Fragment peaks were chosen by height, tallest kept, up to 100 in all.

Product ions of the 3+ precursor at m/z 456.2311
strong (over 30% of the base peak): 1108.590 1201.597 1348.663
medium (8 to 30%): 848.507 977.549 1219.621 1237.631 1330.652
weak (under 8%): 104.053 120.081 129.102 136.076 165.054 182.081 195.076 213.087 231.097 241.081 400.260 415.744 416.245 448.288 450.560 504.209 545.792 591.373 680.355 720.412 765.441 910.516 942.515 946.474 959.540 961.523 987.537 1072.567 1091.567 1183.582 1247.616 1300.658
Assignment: EEMEKERRLF (99%)
Calculated mass: 1365.6711 Da; Error: +0.3 ppm; Cleavages seen: 7 of 9; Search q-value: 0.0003; From protein: Arf-GAP with SH3 domain, ANK repeat and PH domain-containing protein 1 (ASAP1, Q9ULH1); Residues: 205-214; Precursor neutral mass: 1365.671 Da
What each peak is:
| m/z | ion |
|---|---|
| 591.373 | y4 |
| 720.412 | y5 |
| 848.507 | y6 |
| 977.549 | y7 |
| 1108.590 | y8 |
| 1237.631 | y9 |
| 1201.597 | b9 |
| 416.245 | y6-NH3²⁺ |
| 959.540 | y7-H2O |
| 1091.567 | y8-NH3 |
| 545.792 | y8-H2O²⁺ |
| 1219.621 | y9-H2O |
| 241.081 | b2-H2O |
| 1183.582 | b9-H2O |
| 231.097 | a2 |
| 104.053 | M immonium |
| 120.081 | F immonium |

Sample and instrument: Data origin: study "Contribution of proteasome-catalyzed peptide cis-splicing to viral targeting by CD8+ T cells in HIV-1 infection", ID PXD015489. Species sampled: Homo sapiens. The sample: strain: C8166; material: T cell line cells; treatment: HIV-1 IIIB infection; extract: HLA class I-bound peptides (W6/32 immunoprecipitation). Measurement was carried out with no protease digestion. Instrument | Orbitrap Fusion Lumos.